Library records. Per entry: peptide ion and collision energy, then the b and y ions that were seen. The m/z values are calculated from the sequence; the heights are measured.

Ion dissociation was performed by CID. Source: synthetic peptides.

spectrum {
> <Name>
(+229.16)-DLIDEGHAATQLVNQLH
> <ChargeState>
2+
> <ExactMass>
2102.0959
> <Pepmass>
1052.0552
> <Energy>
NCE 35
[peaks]
345.197:8 (b1)
397.219:5 (y3)
458.281:15 (b2)
511.262:5 (y4)
571.365:10 (b3)
610.331:3 (y5)
616.331:1 (y11++)
626.822:4 (b10++)
644.841:3 (y12++)
686.392:34 (b4)
690.852:3 (b11++)
709.363:1 (y13++)
723.415:4 (y6)
747.393:37 (b12++)
796.928:36 (b13++)
815.435:23 (b5)
823.418:5 (y15++)
853.949:22 (b14++)
872.456:21 (b6)
879.960:11 (y16++)
917.978:85 (b15++)
952.521:67 (y8)
974.521:67 (b16++)
1009.515:100 (b7)
1023.558:84 (y9)
1080.552:16 (b8)
1094.595:18 (y10)
1151.589:27 (b9)
1231.654:10 (y11)
1252.637:15 (b10)
1288.676:15 (y12)
1380.696:10 (b11)
1417.718:26 (y13)
1493.780:14 (b12)
1532.745:11 (y14)
1592.848:12 (b13)
1706.891:7 (b14)
1758.913:4 (y16)
1834.950:3 (b15)
1948.034:12 (b16)
}

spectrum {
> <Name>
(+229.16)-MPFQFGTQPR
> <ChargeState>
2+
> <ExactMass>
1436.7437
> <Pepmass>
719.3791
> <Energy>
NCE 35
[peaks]
272.172:2 (y2)
361.211:30 (b1)
501.278:1 (y4)
539.277:2 (y9++)
558.299:6 (y5)
605.332:4 (b3)
705.368:8 (y6)
733.390:9 (b4)
833.426:5 (y7)
880.459:4 (b5)
937.480:3 (b6)
980.495:3 (y8)
1038.528:4 (b7)
1077.548:100 (y9)
1166.587:11 (b8)
1263.639:1 (b9)
}

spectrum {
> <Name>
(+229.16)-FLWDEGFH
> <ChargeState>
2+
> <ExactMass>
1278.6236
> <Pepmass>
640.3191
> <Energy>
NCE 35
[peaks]
302.622:2 (y5++)
303.145:11 (y2)
360.167:20 (y3)
377.239:9 (b1)
395.661:1 (y6++)
452.203:3 (y7++)
489.209:66 (y4)
490.323:71 (b2)
604.236:12 (y5)
676.402:8 (b3)
790.315:6 (y6)
791.429:100 (b4)
903.400:3 (y7)
920.472:21 (b5)
977.493:19 (b6)
1124.561:35 (b7)
}

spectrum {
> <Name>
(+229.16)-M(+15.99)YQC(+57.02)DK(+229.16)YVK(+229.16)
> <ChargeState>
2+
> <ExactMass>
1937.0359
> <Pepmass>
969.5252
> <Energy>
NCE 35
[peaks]
376.276:13 (y1)
377.206:8 (b1)
475.344:6 (y2)
498.336:29 (y4++)
540.269:4 (b2)
635.865:6 (y6++)
638.407:12 (y3)
668.328:6 (b3)
699.894:15 (y7++)
732.357:2 (b7++)
781.426:6 (y8++)
781.891:15 (b8++)
828.358:2 (b4)
943.385:69 (b5)
995.665:100 (y4)
1110.692:2 (y5)
1270.723:6 (y6)
1300.643:2 (b6)
1398.781:8 (y7)
1463.706:8 (b7)
1561.845:8 (y8)
1562.775:27 (b8)
}

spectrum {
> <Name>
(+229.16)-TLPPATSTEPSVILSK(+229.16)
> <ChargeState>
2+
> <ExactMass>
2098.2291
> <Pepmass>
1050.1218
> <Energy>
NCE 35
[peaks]
331.218:10 (b1)
376.276:4 (y1)
444.302:34 (b2)
463.308:9 (y2)
541.355:2 (b3)
576.392:10 (y3)
689.476:9 (y4)
709.445:5 (b5)
779.948:2 (y13++)
788.544:2 (y5)
810.492:8 (b6)
828.474:100 (y14++)
875.576:2 (y6)
885.017:4 (y15++)
897.524:3 (b7)
972.629:51 (y7)
998.572:3 (b8)
1101.672:6 (y8)
1127.615:20 (b9)
1202.719:7 (y9)
1289.751:12 (y10)
1390.799:9 (y11)
1410.768:4 (b12)
1461.836:5 (y12)
1523.852:5 (b13)
1558.889:12 (y13)
1636.936:4 (b14)
1655.942:62 (y14)
1723.968:1 (b15)
1769.026:4 (y15)
}